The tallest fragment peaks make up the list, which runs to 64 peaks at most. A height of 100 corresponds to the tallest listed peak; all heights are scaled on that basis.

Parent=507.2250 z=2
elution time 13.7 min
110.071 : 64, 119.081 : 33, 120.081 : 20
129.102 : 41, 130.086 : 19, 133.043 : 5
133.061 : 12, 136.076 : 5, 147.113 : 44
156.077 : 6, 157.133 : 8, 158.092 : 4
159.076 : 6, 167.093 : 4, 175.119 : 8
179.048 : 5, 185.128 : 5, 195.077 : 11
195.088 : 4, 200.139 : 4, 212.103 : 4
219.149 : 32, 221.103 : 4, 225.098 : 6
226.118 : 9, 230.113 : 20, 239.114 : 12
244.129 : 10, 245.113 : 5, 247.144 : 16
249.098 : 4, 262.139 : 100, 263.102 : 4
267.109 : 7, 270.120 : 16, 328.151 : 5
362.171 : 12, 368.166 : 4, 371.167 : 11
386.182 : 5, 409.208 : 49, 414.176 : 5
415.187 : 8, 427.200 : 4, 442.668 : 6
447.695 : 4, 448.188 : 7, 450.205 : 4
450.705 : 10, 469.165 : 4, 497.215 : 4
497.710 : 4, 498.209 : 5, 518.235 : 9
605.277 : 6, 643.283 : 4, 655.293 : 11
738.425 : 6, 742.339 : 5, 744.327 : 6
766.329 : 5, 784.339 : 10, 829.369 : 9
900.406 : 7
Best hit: TQEHFTHN
Probability correct: 99%
Competing matches: -
Elemental formula: C43H60N14O15
Monoisotopic mass: 1012.4363 Da
Cleavages seen: 6 of 7
Source protein: Protein phosphatase 3 catalytic subunit alpha (PPP3CA, P48452)
Species: Bos taurus
Observed mass: 1012.435 Da
Peptide ends: one end was not made by the enzyme
Stretches of unproven order: T1-Q2
Peaks accounted for: 133.061 (y1) | 270.120 (y2) | 371.167 (y3) | 518.235 (y4) | 655.293 (y5) | 328.151 (y5++) | 784.339 (y6) | 230.113 (b2) | 643.283 (b5) | 744.327 (b6) | 766.329 (y6-H2O) | 447.695 (y7-H2O++) | 448.188 (y7-NH3++) | 212.103 (b2-H2O) | 386.182 (internal-HFT) | 414.176 (internal-EHF) | 110.071 (imm. H) | 120.081 (imm. F)

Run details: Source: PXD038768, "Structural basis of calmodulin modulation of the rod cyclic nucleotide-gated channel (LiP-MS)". Species: Bos taurus. The digestion used trypsin. Recorded with HCD fragmentation (instrument: Orbitrap Exploris 480).